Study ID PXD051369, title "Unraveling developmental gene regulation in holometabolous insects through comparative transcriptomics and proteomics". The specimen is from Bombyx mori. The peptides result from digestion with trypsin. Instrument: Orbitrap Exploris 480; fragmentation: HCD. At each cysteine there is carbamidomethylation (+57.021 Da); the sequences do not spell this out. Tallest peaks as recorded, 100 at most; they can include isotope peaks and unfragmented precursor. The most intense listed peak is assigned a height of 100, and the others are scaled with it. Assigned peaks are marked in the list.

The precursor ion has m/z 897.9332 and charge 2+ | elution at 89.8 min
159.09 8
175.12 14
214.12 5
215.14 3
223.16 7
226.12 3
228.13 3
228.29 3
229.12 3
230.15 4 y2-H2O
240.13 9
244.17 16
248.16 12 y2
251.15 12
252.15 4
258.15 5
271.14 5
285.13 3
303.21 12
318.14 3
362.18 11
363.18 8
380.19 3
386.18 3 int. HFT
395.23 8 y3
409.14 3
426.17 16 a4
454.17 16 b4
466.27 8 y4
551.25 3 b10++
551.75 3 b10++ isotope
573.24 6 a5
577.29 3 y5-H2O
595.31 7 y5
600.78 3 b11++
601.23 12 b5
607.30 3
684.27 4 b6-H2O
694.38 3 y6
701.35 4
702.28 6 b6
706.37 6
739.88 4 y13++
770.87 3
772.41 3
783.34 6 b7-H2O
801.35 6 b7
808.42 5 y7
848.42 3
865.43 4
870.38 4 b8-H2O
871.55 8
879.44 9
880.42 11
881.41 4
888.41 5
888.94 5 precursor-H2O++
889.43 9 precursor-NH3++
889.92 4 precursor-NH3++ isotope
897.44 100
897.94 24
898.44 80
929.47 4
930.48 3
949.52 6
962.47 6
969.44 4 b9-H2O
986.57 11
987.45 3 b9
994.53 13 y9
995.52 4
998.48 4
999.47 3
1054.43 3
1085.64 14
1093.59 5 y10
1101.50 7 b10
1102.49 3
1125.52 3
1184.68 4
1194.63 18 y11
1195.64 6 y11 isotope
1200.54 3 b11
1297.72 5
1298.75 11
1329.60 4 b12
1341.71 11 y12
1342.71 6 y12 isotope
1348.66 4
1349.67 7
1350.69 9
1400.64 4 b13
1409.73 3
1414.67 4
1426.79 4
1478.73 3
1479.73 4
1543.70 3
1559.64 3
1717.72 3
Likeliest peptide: DSNHFTVSVNVEAFTK
Estimated probability: 90%
Mods: none | Formula: C79H119N21O27 | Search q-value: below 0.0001 | Residues whose order the peaks leave open: D1-N3, S8-V9, T15-K16